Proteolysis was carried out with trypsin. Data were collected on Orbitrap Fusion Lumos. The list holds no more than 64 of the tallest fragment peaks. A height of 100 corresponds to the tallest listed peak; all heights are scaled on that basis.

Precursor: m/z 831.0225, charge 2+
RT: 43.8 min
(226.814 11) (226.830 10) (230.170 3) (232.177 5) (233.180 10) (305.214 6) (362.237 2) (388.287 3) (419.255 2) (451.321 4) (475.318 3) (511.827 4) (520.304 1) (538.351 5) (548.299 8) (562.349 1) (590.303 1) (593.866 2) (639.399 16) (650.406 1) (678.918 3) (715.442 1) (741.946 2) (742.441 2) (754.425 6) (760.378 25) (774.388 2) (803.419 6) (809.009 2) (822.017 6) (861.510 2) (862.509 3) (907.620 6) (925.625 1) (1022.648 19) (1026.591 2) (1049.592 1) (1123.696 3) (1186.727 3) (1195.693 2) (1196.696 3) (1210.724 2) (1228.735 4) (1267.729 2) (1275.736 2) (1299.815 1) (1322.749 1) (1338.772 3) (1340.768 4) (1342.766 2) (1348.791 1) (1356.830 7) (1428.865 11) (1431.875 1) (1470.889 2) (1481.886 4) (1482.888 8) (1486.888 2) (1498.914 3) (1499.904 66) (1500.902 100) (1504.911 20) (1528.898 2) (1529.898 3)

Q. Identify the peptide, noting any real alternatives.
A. (+304.21)-GLK(+304.21)DTSK(+304.21), 0.99

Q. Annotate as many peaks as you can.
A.
cleaved tag: 305.21
b1: 362.24
y1: 451.32
b2: 475.32
b4++: 511.83
y2: 538.35
b5++: 562.35
y5++: 593.87
y3: 639.40
y6++: 650.41
y4: 754.43
precursor-H2O++: 822.02
b3: 907.62
b4: 1022.65
b5: 1123.70
y5: 1186.73
b6: 1210.72
y6: 1299.82

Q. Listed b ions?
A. b1, b2, b3, b4, b5 and b6.

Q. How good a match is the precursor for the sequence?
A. Calculated m/z 831.0243 implies an error of -2.2 ppm.

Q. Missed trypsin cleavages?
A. The peptide has 1, after K3.

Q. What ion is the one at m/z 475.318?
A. What appears at m/z 475.318 is b2, namely the first 2 residues (GL), charge 1+.